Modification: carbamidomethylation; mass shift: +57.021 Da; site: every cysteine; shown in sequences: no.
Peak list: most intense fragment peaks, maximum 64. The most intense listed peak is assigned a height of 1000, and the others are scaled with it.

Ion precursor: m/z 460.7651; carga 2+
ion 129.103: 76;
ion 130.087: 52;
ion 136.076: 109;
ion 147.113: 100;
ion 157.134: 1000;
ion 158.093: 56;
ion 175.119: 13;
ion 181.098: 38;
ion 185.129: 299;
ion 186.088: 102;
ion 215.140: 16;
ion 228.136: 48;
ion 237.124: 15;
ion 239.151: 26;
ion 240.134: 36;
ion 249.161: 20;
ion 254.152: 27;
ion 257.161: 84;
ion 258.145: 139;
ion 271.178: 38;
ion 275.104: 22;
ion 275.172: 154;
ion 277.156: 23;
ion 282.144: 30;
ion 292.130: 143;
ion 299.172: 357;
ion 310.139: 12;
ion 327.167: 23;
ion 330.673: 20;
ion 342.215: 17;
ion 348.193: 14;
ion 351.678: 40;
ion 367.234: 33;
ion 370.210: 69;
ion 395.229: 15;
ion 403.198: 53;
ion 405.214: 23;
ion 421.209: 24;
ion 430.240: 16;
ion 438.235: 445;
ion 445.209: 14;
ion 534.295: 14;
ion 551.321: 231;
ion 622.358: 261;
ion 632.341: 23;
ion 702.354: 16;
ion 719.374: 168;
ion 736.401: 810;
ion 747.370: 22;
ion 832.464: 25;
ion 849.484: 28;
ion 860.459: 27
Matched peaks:
- 147.113: y1
- 275.172: y2
- 438.235: y3
- 551.321: y4
- 622.358: y5
- 736.401: y6
- 849.484: y7
- 185.129: b2
- 299.172: b3
- 370.210: b4
- 129.103: y1-H2O
- 130.087: y1-NH3
- 257.161: y2-H2O
- 258.145: y2-NH3
- 421.209: y3-NH3
- 534.295: y4-NH3
- 719.374: y6-NH3
- 832.464: y7-NH3
- 282.144: b3-NH3
- 157.134: a2
- 271.178: a3
- 342.215: a4
- 158.093: NA-CO internal
- 186.088: NA internal
- 228.136: LN internal
- 249.161: IY-CO internal
- 277.156: IY internal
- 292.130: YQ internal
- 348.193: AIY internal
- 405.214: IYQ internal
- 136.076: imm(Y)
Best hit: ALNAIYQK (0.99)
PTMs: none; Chemical formula: C42H69N11O12; Calculated mass: 919.5127 Da; Explained intensity: 91%; Protein's organism: Homo sapiens; Precursor neutral mass: 919.516 Da

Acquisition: Sample source (organism): Homo sapiens. The spectra were recorded with HCD fragmentation.